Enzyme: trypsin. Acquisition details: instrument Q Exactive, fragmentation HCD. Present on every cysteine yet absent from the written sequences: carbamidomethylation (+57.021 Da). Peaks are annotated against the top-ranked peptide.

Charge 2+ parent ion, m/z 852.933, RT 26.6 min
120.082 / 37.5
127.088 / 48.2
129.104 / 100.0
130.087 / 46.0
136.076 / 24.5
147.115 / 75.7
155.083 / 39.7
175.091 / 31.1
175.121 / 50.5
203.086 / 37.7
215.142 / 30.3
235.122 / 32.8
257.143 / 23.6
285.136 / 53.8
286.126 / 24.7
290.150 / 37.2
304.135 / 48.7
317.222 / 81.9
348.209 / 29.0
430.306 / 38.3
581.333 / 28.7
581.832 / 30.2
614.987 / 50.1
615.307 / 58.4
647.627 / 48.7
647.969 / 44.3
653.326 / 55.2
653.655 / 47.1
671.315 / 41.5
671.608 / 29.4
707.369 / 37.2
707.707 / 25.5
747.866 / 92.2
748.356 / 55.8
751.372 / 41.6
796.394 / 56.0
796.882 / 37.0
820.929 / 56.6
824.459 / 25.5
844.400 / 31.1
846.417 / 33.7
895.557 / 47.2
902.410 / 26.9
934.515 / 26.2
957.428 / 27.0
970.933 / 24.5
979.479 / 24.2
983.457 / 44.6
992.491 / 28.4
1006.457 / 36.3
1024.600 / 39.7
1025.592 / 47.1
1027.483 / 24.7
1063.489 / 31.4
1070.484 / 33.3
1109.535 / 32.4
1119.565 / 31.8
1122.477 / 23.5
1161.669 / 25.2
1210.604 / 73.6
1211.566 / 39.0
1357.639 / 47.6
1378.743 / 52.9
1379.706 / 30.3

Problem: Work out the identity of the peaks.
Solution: y(1) at 175.121, y(2) at 290.150, y(6) at 751.372, y(10) at 1109.535, y(11) at 1210.604, y(12) at 1357.639, y(13)²⁺ at 747.866, y(14)²⁺ at 796.394, b(3) at 348.209, prec-NH3²⁺ at 844.400, F immonium at 120.082

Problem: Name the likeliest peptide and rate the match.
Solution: IPHFTATADAFKDDR (confidence 99%)

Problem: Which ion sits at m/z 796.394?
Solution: m/z 796.394 corresponds to y(14)²⁺, i.e. the last 14 residues (PHFTATADAFKDDR), charge 2+.

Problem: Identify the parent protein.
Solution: Protein disulfide-isomerase A5 (PDIA5, Q14554), residues 433 to 447.